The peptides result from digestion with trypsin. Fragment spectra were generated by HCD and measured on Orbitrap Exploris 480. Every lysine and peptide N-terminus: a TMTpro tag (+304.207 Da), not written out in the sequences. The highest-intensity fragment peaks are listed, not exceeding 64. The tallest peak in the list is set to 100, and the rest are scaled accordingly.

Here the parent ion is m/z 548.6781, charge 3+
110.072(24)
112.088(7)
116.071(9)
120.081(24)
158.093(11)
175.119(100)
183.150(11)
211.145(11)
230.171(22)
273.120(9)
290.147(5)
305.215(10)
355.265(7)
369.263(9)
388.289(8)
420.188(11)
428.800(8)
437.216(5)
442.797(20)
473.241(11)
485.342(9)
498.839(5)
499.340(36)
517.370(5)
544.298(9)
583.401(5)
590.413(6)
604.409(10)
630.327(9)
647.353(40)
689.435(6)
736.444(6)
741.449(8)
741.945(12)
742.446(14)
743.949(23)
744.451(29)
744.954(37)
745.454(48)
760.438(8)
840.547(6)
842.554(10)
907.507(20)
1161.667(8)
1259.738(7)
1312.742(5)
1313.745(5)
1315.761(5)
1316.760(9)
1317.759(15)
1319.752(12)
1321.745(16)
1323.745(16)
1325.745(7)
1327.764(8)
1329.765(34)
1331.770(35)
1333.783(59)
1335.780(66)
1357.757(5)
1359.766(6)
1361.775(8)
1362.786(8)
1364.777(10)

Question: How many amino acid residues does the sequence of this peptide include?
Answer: Residues: 8.

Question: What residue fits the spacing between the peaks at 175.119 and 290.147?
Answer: Here the gap is 115.028, a match for aspartate (D) with its residue mass of 115.027.

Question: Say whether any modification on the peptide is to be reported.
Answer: No.

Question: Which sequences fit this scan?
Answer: KFLPLFDR (prob. 0.99)

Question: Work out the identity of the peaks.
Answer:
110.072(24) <unknown>
112.088(7) <imm(R-NH3)>
116.071(9) <unknown>
120.081(24) <imm(F)>
158.093(11) <y1-NH3>
175.119(100) <y1>
183.150(11) <unknown>
211.145(11) <unknown>
230.171(22) <unknown>
273.120(9) <y2-NH3>
290.147(5) <y2>
305.215(10) <cleaved tag>
355.265(7) <unknown>
369.263(9) <b1 2+>
388.289(8) <unknown>
420.188(11) <y3-NH3>
428.800(8) <unknown>
437.216(5) <y3>
442.797(20) <b2 2+>
473.241(11) <int PLFD>
485.342(9) <unknown>
498.839(5) <unknown>
499.340(36) <b3 2+>
517.370(5) <unknown>
544.298(9) <unknown>
583.401(5) <unknown>
590.413(6) <unknown>
604.409(10) <b5 2+>
630.327(9) <y5-NH3>
647.353(40) <y5>
689.435(6) <unknown>
736.444(6) <unknown>
741.449(8) <unknown>
741.945(12) <unknown>
742.446(14) <unknown>
743.949(23) <unknown>
744.451(29) <unknown>
744.954(37) <unknown>
745.454(48) <unknown>
760.438(8) <y6>
840.547(6) <unknown>
842.554(10) <unknown>
907.507(20) <y7>
1161.667(8) <unknown>
1259.738(7) <unknown>
1312.742(5) <unknown>
1313.745(5) <unknown>
1315.761(5) <unknown>
1316.760(9) <unknown>
1317.759(15) <unknown>
1319.752(12) <unknown>
1321.745(16) <unknown>
1323.745(16) <unknown>
1325.745(7) <unknown>
1327.764(8) <unknown>
1329.765(34) <unknown>
1331.770(35) <unknown>
1333.783(59) <unknown>
1335.780(66) <unknown>
1357.757(5) <unknown>
1359.766(6) <unknown>
1361.775(8) <unknown>
1362.786(8) <unknown>
1364.777(10) <unknown>

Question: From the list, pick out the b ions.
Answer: b1, b2, b3 and b5.

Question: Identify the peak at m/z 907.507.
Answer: Assignment for m/z 907.507: y7, i.e. the last 7 residues (FLPLFDR), charge 1+.

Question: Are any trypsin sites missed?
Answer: The number of missed sites is 1: after K1.